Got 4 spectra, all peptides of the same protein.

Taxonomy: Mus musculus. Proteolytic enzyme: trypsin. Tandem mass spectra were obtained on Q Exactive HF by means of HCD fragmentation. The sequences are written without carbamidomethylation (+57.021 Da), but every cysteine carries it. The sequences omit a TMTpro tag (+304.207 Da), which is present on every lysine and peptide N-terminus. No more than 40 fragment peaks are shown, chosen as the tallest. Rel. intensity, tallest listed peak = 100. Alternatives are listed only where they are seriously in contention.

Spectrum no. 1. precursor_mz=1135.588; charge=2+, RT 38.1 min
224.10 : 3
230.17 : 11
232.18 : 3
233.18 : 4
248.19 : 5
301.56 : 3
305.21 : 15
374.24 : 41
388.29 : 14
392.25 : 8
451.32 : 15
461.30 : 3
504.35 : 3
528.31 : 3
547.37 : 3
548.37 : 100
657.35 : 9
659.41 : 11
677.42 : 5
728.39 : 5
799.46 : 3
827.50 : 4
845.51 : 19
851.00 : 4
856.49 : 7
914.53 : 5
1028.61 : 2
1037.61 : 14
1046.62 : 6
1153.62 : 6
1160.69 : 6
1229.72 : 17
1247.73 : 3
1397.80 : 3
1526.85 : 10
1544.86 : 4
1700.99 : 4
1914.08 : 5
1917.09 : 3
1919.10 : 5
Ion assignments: intact tag at 305.21; y1+ at 451.32; int(AK) at 504.35; b3-H3PO4+ at 528.31; y2+ at 548.37; b4-H3PO4+ at 657.35; y3-H2O+ at 659.41; y3+ at 677.42; b5-H3PO4+ at 728.39; y5-H2O+ at 827.50; y5+ at 845.51; y11-H3PO4++ at 851.00; y6-H3PO4+ at 914.53; b6-H3PO4+ at 1160.69; y11-H3PO4+ at 1700.99
Putative peptide: S[Phospho]PGEAKS[Phospho]PAEPK
Match confidence: 99%

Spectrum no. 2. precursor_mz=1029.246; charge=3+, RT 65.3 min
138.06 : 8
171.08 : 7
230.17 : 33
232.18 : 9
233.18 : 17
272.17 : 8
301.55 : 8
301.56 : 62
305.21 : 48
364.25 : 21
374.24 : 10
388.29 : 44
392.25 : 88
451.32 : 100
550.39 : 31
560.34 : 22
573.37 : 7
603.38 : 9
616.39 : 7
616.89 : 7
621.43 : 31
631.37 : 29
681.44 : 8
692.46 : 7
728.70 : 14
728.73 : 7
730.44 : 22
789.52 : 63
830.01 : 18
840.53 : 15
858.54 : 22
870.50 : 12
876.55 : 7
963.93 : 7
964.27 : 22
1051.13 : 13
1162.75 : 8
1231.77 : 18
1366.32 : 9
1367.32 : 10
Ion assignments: intact tag at 305.21; a1+ at 364.25; b1+ at 392.25; y1+ at 451.32; y2+ at 550.39; b3+ at 560.34; a4+ at 603.38; b7-H3PO4++ at 616.39; b7-H3PO4++ iso1 at 616.89; y3+ at 621.43; b4+ at 631.37; y8-H3PO4++ at 681.44; y4+ at 692.46; b5+ at 730.44; y5+ at 789.52; y11-H3PO4++ at 830.01; y6-H3PO4+ at 858.54; b6+ at 1162.75; b7-H3PO4+ at 1231.77
Putative peptide: SPAAVKS[Phospho]PAEAKS[Phospho]PAAVK
Match confidence: 99%

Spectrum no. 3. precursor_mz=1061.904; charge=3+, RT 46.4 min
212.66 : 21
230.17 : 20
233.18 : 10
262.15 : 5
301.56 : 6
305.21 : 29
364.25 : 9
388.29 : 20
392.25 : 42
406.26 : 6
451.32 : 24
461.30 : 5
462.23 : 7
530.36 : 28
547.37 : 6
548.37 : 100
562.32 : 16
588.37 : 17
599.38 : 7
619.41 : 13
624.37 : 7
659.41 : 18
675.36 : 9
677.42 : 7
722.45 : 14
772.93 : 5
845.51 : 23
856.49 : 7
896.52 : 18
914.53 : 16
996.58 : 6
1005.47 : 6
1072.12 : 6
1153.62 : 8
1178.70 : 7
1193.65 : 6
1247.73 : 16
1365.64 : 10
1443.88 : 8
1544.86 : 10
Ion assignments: intact tag at 305.21; a1+ at 364.25; b1+ at 392.25; y1+ at 451.32; a2+ at 461.30; y2-H2O+ at 530.36; y2+ at 548.37; b7-H3PO4++ at 624.37; y3-H2O+ at 659.41; b4+ at 675.36; y3+ at 677.42; y8-H3PO4++ at 722.45; b10-H3PO4++ at 772.93; y5+ at 845.51; y6-H3PO4+ at 914.53; b6+ at 1178.70; b7-H3PO4+ at 1247.73; y8-H3PO4+ at 1443.88; b10-H3PO4+ at 1544.86
Putative peptide: SPGEAKS[Phospho]PAEPKS[Phospho]PAEPK
Match confidence: 99%

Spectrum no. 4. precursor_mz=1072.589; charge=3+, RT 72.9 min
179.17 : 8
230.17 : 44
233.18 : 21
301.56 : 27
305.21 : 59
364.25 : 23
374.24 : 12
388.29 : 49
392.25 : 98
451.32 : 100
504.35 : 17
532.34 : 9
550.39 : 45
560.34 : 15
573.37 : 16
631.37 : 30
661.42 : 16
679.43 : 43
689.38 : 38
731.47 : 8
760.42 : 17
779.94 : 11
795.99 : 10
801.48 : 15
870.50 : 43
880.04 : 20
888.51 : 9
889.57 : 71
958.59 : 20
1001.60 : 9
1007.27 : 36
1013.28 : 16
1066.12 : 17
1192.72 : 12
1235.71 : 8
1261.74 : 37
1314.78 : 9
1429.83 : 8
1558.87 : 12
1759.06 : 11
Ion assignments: intact tag at 305.21; a1+ at 364.25; b1+ at 392.25; y1+ at 451.32; int(AK) at 504.35; a3+ at 532.34; y2+ at 550.39; b3+ at 560.34; b7-H3PO4++ at 631.37; y3-H2O+ at 661.42; y3+ at 679.43; b4+ at 689.38; y8-H3PO4++ at 731.47; b5+ at 760.42; b10-H3PO4++ at 779.94; y9-H3PO4++ at 795.99; int(PAEAK) at 801.48; y11-H3PO4++ at 880.04; y5+ at 889.57; y6-H3PO4+ at 958.59; b6+ at 1192.72; b7-H3PO4+ at 1261.74; b9-H3PO4+ at 1429.83; b10-H3PO4+ at 1558.87; y11-H3PO4+ at 1759.06
Putative peptide: SPAEAKS[Phospho]PAEAKS[Phospho]PIEVK
Match confidence: 99%

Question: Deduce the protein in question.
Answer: Neurofilament heavy polypeptide (Nefh, P19246).

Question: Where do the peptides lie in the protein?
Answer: SPGEAKSPAEPK (553-564), SPGEAKSPAEPKSPAEPK (553-570), SPAAVKSPAEAKSPAAVK (721-738), SPAEAKSPAEAKSPIEVK (751-768).

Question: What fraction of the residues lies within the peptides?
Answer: 54 of its 1090 residues (5%).